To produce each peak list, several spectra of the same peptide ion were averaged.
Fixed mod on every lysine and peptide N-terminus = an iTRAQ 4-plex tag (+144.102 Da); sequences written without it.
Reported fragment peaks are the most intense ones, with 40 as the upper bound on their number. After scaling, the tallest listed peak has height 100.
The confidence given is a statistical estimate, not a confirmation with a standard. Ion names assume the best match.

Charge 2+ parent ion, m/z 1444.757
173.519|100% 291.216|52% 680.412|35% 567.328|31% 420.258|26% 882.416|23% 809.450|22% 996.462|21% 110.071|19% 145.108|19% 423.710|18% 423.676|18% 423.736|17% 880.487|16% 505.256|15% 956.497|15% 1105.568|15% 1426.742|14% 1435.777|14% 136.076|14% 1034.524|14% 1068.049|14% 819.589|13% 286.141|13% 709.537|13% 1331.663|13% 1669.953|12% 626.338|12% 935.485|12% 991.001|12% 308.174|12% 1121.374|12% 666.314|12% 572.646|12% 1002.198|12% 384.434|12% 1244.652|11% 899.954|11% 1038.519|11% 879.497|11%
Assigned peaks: {"291.216": "y1", "680.412": "y4", "567.328": "y3", "420.258": "y2", "882.416": "b7", "809.450": "y5", "996.462": "b8", "145.108": "tag ion", "505.256": "b4-18", "136.076": "immonium Y", "991.001": "b16^2+", "308.174": "b1"}
Matches:
1) YGGTLMDNLKDGNELAVELFEK - high, 90%
Calculated mass: 2887.5003 Da | Matched intensity: 38%

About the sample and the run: Material from Plasmodium falciparum was analysed. Fragmentation = HCD.